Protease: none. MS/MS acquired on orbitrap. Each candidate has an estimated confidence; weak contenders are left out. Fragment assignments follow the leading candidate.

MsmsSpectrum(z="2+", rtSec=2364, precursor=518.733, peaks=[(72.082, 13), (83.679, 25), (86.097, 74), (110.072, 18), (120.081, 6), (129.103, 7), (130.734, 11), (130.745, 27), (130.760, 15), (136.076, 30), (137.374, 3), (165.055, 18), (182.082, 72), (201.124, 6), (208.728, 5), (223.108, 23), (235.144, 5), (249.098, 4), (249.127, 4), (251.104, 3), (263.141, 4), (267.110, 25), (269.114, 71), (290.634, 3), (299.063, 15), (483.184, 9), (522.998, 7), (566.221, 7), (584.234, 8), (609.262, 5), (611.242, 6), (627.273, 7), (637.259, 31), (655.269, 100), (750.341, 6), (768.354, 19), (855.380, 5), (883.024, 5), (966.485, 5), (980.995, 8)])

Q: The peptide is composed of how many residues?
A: Its length is 9 residues.

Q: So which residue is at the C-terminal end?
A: Tyrosine, written Y.

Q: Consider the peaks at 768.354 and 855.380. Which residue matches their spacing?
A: That is a gap of 87.026, so it matches serine (S) (residue mass 87.032).

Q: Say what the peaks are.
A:
86.097 → imm(L/I)
110.072 → imm(H)
136.076 → imm(Y)
182.082 → y1
201.124 → internal IS
249.098 → b2-H2O
251.104 → y2-H2O
267.110 → b2
269.114 → y2
483.184 → b4
566.221 → b5-H2O
584.234 → b5
627.273 → a6
637.259 → b6-H2O
655.269 → b6
750.341 → b7-H2O
768.354 → b7
855.380 → b8

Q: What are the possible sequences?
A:
1. HETDTAISY (near certain)

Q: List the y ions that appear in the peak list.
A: y1 and y2.